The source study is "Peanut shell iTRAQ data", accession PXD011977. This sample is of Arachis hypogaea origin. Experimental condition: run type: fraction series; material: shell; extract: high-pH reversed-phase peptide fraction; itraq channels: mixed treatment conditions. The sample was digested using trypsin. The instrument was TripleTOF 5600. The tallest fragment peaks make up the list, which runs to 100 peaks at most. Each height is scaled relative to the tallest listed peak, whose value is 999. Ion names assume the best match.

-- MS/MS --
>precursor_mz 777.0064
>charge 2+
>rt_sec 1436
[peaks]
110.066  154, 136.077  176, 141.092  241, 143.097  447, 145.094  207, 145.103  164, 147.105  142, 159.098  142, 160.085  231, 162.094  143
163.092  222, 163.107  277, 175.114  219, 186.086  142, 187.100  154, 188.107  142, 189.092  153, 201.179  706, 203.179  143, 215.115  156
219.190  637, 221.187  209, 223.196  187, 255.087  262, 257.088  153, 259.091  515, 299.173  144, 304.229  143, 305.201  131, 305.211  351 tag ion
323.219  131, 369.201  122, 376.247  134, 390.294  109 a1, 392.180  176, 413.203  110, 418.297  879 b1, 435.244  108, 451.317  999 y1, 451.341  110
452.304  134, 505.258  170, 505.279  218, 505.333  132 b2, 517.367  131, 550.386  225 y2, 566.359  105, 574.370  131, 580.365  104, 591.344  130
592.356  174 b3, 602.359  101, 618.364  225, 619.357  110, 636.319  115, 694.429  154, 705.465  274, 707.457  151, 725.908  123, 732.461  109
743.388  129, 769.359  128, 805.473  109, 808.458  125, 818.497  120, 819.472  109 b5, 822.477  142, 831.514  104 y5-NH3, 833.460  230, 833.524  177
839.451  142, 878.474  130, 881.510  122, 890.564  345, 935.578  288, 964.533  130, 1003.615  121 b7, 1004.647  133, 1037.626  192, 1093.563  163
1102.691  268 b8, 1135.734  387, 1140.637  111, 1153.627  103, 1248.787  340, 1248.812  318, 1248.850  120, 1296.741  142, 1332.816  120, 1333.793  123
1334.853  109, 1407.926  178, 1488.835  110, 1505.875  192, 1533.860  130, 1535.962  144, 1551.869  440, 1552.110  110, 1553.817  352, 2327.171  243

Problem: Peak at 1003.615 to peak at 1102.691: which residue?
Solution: It works out to 99.076, which fits valine (V) (residue mass 99.068).

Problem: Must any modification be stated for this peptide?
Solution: Yes, list an iTRAQ 8-plex tag on the N-terminus and an iTRAQ 8-plex tag on K9.

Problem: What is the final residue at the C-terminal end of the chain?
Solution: Lysine (K)

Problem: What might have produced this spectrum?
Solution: [iTRAQ8plex]-ISSINAIVK[iTRAQ8plex], very high, 98%

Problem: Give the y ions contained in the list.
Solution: y1 and y2.